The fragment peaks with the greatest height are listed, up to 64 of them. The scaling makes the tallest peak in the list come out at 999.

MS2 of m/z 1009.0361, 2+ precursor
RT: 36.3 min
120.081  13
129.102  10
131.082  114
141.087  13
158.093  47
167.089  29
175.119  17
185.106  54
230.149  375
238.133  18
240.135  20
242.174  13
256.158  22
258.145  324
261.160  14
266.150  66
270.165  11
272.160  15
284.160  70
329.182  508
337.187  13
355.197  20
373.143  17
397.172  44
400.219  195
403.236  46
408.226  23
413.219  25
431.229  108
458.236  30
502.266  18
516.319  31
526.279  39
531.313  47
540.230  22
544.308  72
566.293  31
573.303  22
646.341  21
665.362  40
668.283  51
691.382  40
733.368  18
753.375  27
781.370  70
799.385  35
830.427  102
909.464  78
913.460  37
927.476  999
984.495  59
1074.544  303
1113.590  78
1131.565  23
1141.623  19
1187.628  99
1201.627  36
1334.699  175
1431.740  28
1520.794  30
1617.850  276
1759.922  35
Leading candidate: GTVAAPSVFIFPPSDE[Methyl]QLK
Conf.: 85%
Modifications: methylation on E16; Calculated mass: 2016.0568 Da; Precursor error: +0.4 ppm; Bond coverage: 12 of 18; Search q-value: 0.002; Protein match: Immunoglobulin kappa light chain (P0DOX7); Protein positions: 108-126; Species: Homo sapiens; Neutral mass: 2016.058 Da; Stretches of unproven order: G1-V3, S7-V8, E16-K19
Labelled peaks: y4+ = 531.313, y5+ = 646.341, y6+ = 733.368, y8+ = 927.476, y9+ = 1074.544, y11+ = 1334.699, y13+ = 1520.794, y14+ = 1617.850, y16+ = 1759.922, b3+ = 258.145, b4+ = 329.182, b5+ = 400.219, b9+ = 830.427, b12+ = 1187.628, y1-H2O+ = 129.102, y8-H2O+ = 909.464, b3-H2O+ = 240.135, b7-H2O+ = 566.293, b8-H2O+ = 665.362, a2+ = 131.082, a3+ = 230.149, FI internal = 261.160, PSV-H2O internal = 266.150, TVA internal = 272.160, PSV internal = 284.160, APSV internal = 355.197, PPSD internal = 397.172, FIF internal = 408.226, PSVF internal = 431.229, PPSDE[Methyl] internal = 540.230, PSVFI internal = 544.308, PPSDE[Methyl]Q internal = 668.283, PSVFIF internal = 691.382, Imm-F = 120.081

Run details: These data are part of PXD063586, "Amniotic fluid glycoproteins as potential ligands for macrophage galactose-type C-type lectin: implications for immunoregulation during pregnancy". The biological material was derived from Homo sapiens. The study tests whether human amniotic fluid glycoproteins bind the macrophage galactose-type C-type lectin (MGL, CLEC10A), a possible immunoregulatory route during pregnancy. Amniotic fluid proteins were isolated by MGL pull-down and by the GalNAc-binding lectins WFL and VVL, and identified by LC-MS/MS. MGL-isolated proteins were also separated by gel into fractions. The enzyme used for digestion was trypsin. Instrument used: Orbitrap Exploris 480.